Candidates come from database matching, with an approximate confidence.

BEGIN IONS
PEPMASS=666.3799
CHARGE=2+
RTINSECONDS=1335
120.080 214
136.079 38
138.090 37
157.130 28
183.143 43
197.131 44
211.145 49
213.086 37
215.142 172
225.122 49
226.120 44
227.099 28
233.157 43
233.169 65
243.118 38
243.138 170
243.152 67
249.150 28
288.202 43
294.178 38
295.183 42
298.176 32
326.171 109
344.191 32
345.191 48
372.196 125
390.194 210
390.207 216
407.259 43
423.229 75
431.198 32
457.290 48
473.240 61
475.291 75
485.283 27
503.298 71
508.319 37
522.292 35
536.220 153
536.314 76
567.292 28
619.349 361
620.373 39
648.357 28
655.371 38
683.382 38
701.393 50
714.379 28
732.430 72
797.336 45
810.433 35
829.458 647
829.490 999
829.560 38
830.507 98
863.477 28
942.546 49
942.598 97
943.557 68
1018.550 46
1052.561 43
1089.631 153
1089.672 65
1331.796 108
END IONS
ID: ELFIPLPDIFK (confidence 0.90)
Molecular formula: C67H102N12O16; Monoisotopic mass: 1330.7537 Da; Explained intensity: 50%; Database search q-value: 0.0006; Organism: Strongyloides stercoralis; Order not shown by the fragments: E1-L2, F10-K11
Annotation: imm(F) at 120.080 | int IP at 211.145 | int PD at 213.086 | a(2) at 215.142 | b(2)-H2O at 225.122 | b(2) at 243.138 | y(2) at 294.178 | int LPD at 326.171 | b(3)-H2O at 372.196 | b(3) at 390.207 | y(3) at 407.259 | int PDIF at 473.240 | b(4)-H2O at 485.283 | y(4) at 522.292 | y(9)-H2O++ at 536.314 | y(5) at 619.349 | int PLPDIF at 683.382 | y(6) at 732.430 | y(7) at 829.490 | y(9) at 1089.631

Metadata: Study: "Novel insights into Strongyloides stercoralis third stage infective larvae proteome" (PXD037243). Organism: Strongyloides stercoralis. Recorded for this sample: material: infective third-stage larvae (iL3); time: 3 days agar plate culture; extract: RapiGest SF in TEAB lysate, tryptic digest. The peptides result from digestion with trypsin. The instrument in this experiment was TripleTOF 5600.